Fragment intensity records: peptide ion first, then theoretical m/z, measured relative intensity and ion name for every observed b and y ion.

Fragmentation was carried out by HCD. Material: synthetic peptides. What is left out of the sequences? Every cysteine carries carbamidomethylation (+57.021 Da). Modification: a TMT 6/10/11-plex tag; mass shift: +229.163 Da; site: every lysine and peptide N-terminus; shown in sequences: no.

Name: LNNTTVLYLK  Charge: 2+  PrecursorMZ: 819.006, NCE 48
m/z 343.254: 919 (b1)
m/z 376.276: 999 (y1)
m/z 457.297: 739 (b2)
m/z 489.360: 490 (y2)
m/z 571.340: 589 (b3)
m/z 652.423: 350 (y3)
m/z 672.388: 609 (b4)
m/z 765.507: 180 (y4)
m/z 773.435: 799 (b5)
m/z 864.576: 50 (y5)
m/z 872.504: 390 (b6)
m/z 965.623: 40 (y6)
m/z 985.588: 160 (b7)
m/z 1148.651: 40 (b8)

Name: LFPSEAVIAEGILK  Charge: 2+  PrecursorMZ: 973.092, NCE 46
m/z 343.254: 999 (b1)
m/z 376.276: 360 (y1)
m/z 489.360: 190 (y2)
m/z 490.323: 400 (b2)
m/z 587.375: 10 (b3)
m/z 602.444: 30 (y3)
m/z 659.465: 110 (y4)
m/z 674.407: 40 (b4)
m/z 788.508: 50 (y5)
m/z 803.450: 210 (b5)
m/z 859.545: 60 (y6)
m/z 874.487: 200 (b6)
m/z 972.629: 30 (y7)
m/z 973.556: 110 (b7)
m/z 1086.640: 30 (b8)
m/z 1157.677: 10 (b9)

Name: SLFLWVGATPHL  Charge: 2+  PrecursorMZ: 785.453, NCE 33
m/z 269.161: 380 (y2)
m/z 317.202: 60 (b1)
m/z 366.214: 999 (y3)
m/z 430.286: 90 (b2)
m/z 467.261: 90 (y4)
m/z 577.355: 150 (b3)
m/z 595.320: 100 (y6)
m/z 690.439: 400 (b4)
m/z 719.906: 200 (b11 2+)
m/z 876.518: 410 (b5)
m/z 880.468: 60 (y8)
m/z 975.586: 330 (b6)
m/z 1032.608: 180 (b7)
m/z 1103.645: 280 (b8)
m/z 1204.693: 480 (b9)